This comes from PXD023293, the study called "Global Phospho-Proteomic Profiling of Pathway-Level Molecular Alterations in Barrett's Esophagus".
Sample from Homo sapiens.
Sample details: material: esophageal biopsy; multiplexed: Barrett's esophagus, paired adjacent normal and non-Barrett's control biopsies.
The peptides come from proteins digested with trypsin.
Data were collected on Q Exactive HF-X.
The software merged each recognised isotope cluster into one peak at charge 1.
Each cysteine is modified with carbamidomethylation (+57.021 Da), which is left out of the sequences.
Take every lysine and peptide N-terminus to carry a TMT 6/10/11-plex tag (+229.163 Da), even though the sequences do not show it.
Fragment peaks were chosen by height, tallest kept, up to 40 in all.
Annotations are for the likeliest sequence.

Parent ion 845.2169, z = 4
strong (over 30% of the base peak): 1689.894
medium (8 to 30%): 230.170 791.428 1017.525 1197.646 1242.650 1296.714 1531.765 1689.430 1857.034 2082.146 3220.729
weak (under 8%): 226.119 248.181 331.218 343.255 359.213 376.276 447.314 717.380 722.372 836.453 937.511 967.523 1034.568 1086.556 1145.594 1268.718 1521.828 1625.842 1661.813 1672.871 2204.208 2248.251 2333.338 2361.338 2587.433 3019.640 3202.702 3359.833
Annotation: 230.170 [tag ion], 331.218 [a1+], 359.213 [b1+], 376.276 [y1+], 791.428 [y5+], 1017.525 [y7+], 1197.646 [b6+], 1268.718 [a7+], 1296.714 [b7+], 1521.828 [b9+], 1689.430 [prec++], 1857.034 [y13+], 2082.146 [y15+], 2248.251 [b14+], 2333.338 [a15+], 2361.338 [b15+], 2587.433 [b17+], 3019.640 [y21+]
Possible peptides: {"EPCHSKVPQPGNTKIPEPGCTK": "highly likely, 90%"}
Modified residues: only the fixed ones
Chemical formula: C136[13C]16H249N35[15N]4O42S2
Calculated mass: 3376.8407 Da
Explained intensity: 44%
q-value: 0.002
Source protein: Small proline-rich protein 3 (SPRR3, Q9UBC9)
Residues: 39-60
Protein's organism: Homo sapiens
Measured neutral mass: 3376.838 Da
Order not fixed by the main ion series: P2-K6, P8-Q9, P10-K14, P16-E17, P18-T21